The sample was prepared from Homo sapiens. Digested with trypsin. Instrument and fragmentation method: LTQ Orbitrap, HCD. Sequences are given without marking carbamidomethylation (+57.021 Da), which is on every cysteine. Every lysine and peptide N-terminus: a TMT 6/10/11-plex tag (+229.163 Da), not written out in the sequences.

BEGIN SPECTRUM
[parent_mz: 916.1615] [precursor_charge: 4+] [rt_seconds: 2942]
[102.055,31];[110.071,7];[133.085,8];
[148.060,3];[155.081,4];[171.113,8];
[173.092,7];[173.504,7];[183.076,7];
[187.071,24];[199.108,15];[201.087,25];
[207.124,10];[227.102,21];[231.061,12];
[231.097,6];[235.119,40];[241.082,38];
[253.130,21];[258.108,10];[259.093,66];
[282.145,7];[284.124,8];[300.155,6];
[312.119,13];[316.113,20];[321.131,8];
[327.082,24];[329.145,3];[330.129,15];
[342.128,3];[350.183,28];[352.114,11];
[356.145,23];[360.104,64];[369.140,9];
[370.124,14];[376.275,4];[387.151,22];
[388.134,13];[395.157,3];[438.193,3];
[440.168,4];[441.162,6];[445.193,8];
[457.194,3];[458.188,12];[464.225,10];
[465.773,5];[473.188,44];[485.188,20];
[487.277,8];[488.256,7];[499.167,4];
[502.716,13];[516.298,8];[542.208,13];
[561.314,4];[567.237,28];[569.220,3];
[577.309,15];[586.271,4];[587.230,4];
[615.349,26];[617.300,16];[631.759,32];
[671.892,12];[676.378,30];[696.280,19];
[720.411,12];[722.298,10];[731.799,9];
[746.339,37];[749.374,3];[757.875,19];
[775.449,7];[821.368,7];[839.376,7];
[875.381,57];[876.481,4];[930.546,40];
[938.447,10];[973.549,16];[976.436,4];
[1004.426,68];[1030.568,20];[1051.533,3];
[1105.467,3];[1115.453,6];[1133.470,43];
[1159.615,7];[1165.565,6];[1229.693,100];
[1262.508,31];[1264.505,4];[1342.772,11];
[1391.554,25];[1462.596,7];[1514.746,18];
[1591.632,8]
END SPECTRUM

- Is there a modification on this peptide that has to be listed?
  Nope.

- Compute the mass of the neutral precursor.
  With 1.00728 as the proton mass, (m/z − 1.00728) × 4 = 3660.617 Da.

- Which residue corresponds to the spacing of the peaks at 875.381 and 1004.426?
  The gap is 129.045, which matches glutamate (E), residue mass 129.043.

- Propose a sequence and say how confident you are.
  EEEEEEEEEAEAGEEAVPEEEGPTVVLNPHP (confidence 0.99)

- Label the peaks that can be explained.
  1004.43 b(6), 875.38 b(5), 1133.47 b(7), 235.12 y(2)-H2O, 746.34 b(4), 1262.51 b(8), 102.06 imm(E), 676.38 y(6), 350.18 y(3), 1391.55 b(9), 356.15 int(PEE), 387.15 int(EAGE), 253.13 y(2), 316.11 int(GEE), 1030.57 y(10), 485.19 int(PEEE), 757.88 y(14)(2+), 1514.75 y(14), 973.55 y(9), 617.30 b(3), 577.31 y(5), 330.13 int(EEA), 370.12 int(EEE-H2O), 388.13 int(EEE), 542.21 int(PEEEG), 312.12 int(EEA-H2O), 258.11 int(EAG), 464.23 y(4), 284.12 int(EGP), 487.28 y(9)(2+), 1591.63 b(11), 282.15 int(EAV-H2O), 110.07 imm(H), 488.26 b(2), 1462.60 b(10), 1159.62 y(11), 775.45 y(7), 300.16 int(EAV), 1115.45 b(7)-H2O, 976.44 a(6), 1105.47 a(7), 329.15 int(AEAG)

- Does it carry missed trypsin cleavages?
  Zero missed sites.

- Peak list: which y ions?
  y2, y3, y4, y5, y6, y7, y9, y10, y11 and y14.

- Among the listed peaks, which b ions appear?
  b2, b3, b4, b5, b6, b7, b8, b9, b10 and b11.

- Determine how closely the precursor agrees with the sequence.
  m/z calculated: 916.1614. Resulting error: +0.1 ppm.